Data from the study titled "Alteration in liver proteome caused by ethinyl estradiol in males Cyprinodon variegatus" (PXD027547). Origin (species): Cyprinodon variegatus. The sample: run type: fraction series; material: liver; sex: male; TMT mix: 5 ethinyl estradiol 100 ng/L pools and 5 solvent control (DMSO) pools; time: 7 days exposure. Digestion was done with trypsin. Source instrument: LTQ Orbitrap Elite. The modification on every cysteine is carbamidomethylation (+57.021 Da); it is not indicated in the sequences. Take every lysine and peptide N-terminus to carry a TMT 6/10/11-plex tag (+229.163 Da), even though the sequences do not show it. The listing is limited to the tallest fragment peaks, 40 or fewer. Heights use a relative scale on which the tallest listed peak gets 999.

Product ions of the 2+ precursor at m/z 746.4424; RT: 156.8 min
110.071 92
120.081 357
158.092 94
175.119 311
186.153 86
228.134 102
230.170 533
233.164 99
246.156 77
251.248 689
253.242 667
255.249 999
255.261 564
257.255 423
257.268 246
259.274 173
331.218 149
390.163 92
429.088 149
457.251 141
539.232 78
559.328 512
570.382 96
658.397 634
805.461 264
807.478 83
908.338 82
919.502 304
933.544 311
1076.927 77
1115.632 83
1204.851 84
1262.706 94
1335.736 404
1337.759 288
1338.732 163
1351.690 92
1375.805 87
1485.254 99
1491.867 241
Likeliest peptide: TLDVFNITLAR
Match confidence: secure
Alternatives: none
PTMs: only the fixed ones; Molecular formula: C65[13C]4H115N16[15N]O19; Precursor error: +2.9 ppm; Bond coverage: 7 of 10; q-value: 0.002; Protein match: Chorein N-terminal domain-containing protein (A0A3Q2C9F4); Location: 328-338; Neutral mass: 1490.870 Da; Order not shown by the fragments: L2-D3, I7-L9
Interpreted peaks: 175.119 [y1]; 246.156 [y2]; 933.544 [y8]; 331.218 [b1]; 559.328 [b3]; 658.397 [b4]; 805.461 [b5]; 919.502 [b6]; 158.092 [y1-17]; 1115.632 [b8-18]; 1491.867 [precursor]; 120.081 [immonium F]; 230.170 [intact tag]